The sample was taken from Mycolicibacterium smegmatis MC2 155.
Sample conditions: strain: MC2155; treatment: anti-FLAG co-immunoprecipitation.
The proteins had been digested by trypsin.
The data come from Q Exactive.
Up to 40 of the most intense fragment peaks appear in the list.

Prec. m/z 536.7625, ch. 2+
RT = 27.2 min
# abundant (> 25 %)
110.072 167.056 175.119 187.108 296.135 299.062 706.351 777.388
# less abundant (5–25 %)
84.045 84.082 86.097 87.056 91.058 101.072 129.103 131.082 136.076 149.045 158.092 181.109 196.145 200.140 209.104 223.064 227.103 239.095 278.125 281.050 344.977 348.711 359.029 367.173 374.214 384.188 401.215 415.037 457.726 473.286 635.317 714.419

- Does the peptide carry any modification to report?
  No.

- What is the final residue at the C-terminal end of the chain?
  Arginine, written R.

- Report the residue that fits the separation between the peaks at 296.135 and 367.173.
  Gap of 71.038 observed, consistent with residue mass 71.037 for alanine (A).

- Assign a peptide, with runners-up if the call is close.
  SAHAAAYPER (firm, 99%)

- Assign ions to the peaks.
  84.045: immonium E-H2O
110.072: immonium H
131.082: a2
136.076: immonium Y
158.092: y1-NH3
175.119: y1
181.109: internal AH-CO
209.104: internal AH
227.103: internal PE
278.125: b3-H2O
296.135: b3
367.173: b4
384.188: y3-NH3
401.215: y3
457.726: y8²⁺
635.317: y5
706.351: y6
777.388: y7

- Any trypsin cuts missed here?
  None were missed.

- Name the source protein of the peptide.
  Peptidase M20 domain-containing protein 2 (MSMEG_1679, A0QT17), residues 177 to 186.

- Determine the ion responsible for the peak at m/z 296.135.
  The peak at m/z 296.135 is assigned to b3, which represents the first 3 residues (SAH), charge 1+.

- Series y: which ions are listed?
  y1, y3, y5, y6, y7 and y8.